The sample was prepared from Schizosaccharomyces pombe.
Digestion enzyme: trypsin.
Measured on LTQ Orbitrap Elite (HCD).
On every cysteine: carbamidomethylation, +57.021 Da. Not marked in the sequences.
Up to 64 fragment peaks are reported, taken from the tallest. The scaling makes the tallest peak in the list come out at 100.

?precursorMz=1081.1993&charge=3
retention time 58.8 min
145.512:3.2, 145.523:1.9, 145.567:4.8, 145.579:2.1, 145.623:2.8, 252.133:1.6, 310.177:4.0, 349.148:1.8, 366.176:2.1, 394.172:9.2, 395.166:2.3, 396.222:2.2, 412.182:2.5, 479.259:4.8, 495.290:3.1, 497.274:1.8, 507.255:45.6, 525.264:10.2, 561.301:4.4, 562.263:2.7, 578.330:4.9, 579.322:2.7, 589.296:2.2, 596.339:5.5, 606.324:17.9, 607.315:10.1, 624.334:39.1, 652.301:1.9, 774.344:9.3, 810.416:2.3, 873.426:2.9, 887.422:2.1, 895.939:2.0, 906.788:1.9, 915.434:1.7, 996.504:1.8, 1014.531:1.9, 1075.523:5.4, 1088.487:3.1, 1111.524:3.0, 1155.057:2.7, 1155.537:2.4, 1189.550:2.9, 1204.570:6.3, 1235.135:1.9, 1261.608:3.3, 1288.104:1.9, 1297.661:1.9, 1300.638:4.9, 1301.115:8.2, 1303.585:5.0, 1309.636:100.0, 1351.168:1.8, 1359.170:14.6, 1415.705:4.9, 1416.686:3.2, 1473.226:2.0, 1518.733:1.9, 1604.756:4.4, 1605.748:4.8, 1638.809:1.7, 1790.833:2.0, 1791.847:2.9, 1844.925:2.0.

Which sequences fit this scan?
EPANLVPLGESGSSLSVSTINTSNLPDHDYK
Assignment confidence: very strong, 99%

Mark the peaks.
310.177 -> y2, 562.263 -> y4, 774.344 -> y6, 887.422 -> y7, 1088.487 -> y9, 1189.550 -> y10, 1303.585 -> y11, 652.301 -> y11 2+, 1416.686 -> y12, 1604.756 -> y14, 1790.833 -> y16, 895.939 -> y16 2+, 1111.524 -> y21 2+, 1204.570 -> y23 2+, 1309.636 -> y25 2+, 1359.170 -> y26 2+, 1415.705 -> y27 2+, 412.182 -> b4, 525.264 -> b5, 624.334 -> b6, 1300.638 -> y25-H2O 2+, 1301.115 -> y25-NH3 2+, 394.172 -> b4-H2O, 507.255 -> b5-H2O, 606.324 -> b6-H2O, 607.315 -> b6-NH3, 497.274 -> a5, 596.339 -> a6, 1075.523 -> prec-NH3 3+, 396.222 -> internal PANL, 495.290 -> internal PANLV, 1605.748 -> y14 13C, 1791.847 -> y16 13C

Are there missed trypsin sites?
No.

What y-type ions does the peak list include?
y2, y4, y6, y7, y9, y10, y11, y12, y14, y16, y21, y23, y25, y26 and y27.